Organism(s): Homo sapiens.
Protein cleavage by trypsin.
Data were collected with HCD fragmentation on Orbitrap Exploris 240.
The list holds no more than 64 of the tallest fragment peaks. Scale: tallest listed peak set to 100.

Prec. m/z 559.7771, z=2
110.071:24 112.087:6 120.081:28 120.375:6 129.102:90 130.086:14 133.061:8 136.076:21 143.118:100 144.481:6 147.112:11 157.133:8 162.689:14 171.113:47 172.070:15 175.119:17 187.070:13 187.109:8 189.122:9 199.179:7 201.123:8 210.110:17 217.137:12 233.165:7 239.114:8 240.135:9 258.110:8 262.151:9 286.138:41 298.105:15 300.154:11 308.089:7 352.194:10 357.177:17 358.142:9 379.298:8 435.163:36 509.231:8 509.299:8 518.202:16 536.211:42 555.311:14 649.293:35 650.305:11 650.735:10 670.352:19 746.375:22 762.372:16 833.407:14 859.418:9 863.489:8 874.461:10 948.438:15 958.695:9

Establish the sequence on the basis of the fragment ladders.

The precursor ion (m/z 559.7771, charge 2+) has a neutral mass of 1117.540 Da.

y ladder as read from the C-terminus, with water plus a proton (19.018) as the base:
y1 147.112: +128.094 = K
y2 298.105: +150.993 = C(+47.98)
y3 435.163: +137.058 = H
y4 536.211: +101.048 = T
y5 649.293: +113.082 = L/I
y6 762.372: +113.079 = L/I
y7 833.407: +71.035 = A
y8 948.438: +115.031 = D
Going from the last y ion to the whole peptide (MH+): 170.11 = a mass that would fit A + V, or G + L/I

b ladder (N-terminus first), start = proton (1.007):
b2 171.113: +170.106 = a mass that would fit A + V, or G + L/I
b3 286.138: +115.025 = D
b4 357.177: +71.039 = A

Sequence with mass gaps: [gap 170.106]DALLTHC(triox)K. Read L as L or I.

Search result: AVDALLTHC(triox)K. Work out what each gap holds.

The gap of 170.106 is AV, calculated 170.106.
Its calculated mass is 1117.544 Da, and the precursor gives 1117.540.

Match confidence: good
Peak annotations:
- imm H, 110.071
- y1-H2O, 129.102
- y1-NH3, 130.086
- a2, 143.118
- y1, 147.112
- b2, 171.113
- int(DA), 187.070
- int(TH), 239.114
- b3, 286.138
- y2, 298.105
- int(DAL), 300.154
- int(LTH), 352.194
- b4, 357.177
- y3, 435.163
- y4-H2O, 518.202
- y4, 536.211
- y5, 649.293
- y6, 762.372
- y7, 833.407
- y8, 948.438